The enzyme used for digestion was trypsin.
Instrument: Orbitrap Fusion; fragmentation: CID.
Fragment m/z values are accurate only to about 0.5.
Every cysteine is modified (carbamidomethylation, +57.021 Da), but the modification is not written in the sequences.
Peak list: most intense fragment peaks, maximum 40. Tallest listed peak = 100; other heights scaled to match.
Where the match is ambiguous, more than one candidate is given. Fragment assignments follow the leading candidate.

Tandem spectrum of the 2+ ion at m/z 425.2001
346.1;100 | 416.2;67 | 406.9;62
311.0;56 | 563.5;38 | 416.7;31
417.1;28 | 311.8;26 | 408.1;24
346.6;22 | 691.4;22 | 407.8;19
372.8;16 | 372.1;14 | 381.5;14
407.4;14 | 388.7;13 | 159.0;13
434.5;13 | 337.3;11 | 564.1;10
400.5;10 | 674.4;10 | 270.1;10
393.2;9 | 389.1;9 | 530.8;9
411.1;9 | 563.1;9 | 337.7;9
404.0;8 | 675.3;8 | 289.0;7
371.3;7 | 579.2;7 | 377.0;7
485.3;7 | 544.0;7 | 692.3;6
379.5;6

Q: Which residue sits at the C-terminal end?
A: R (arginine).

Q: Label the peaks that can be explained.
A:
y3	434.5
y4	563.5
y5	691.4
y5(2+)	346.1
b2	159.0
y5-NH3	674.4
b3-NH3	270.1
parent-H2O(2+)	416.7
y5+i	692.3

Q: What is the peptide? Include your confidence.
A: SAQEQMR, probability 99%